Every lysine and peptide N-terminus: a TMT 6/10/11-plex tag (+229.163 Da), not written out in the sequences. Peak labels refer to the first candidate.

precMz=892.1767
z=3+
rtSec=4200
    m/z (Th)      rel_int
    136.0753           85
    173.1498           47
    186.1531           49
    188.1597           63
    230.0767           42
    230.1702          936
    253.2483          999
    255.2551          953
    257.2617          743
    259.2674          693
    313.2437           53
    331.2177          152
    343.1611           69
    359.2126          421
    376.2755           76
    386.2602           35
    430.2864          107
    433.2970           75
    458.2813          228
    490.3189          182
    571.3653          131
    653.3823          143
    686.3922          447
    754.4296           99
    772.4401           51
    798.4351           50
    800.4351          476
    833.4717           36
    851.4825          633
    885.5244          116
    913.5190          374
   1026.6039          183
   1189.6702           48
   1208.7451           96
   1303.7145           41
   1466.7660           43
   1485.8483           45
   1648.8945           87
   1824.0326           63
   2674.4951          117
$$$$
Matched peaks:
  376.2755 y1 +K
  433.2970 y2 +G
  490.3189 y3 +G
  653.3823 y4 +Y
  754.4296 y5 +T
  851.4825 y6 +P
  1208.7451 y7 +K
  1485.8483 y9 +NY
  359.2126 b1 +E
  458.2813 b2 +V
  571.3653 b3 +L
  686.3922 b4 +D
  800.4351 b5 +N
  913.5190 b6 +L
  1026.6039 b7 +I
  1189.6702 b8 +Y
  1303.7145 b9 +N
  1466.7660 b10 +Y
  1824.0326 b11 +K
  833.4717 y6-H2O
  331.2177 a1
  430.2864 a2
  772.4401 a5
  885.5244 a6
  2674.4951 parent
  230.0767 internal DN
  343.1611 internal LDN
  798.4351 internal YNYK
  136.0753 immonium Y
  230.1702 whole tag
Ranking:
* EVLDNLIYNYKPTYGGK (prob. 99%)
Chemical formula: C116[13C]12H199N24[15N]3O34
Mass error: +3.6 ppm
Bond coverage: 16 of 16
Protein's organism: Pisum sativum
Observed mass: 2673.508 Da

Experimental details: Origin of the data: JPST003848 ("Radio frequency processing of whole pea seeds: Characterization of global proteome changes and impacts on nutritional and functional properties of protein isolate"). The sample was prepared from Lathyrus oleraceus subsp. oleraceus. Recorded for this sample: material: seed protein isolate. Proteins were subjected to digestion with trypsin. The mass spectrometer was Q Exactive.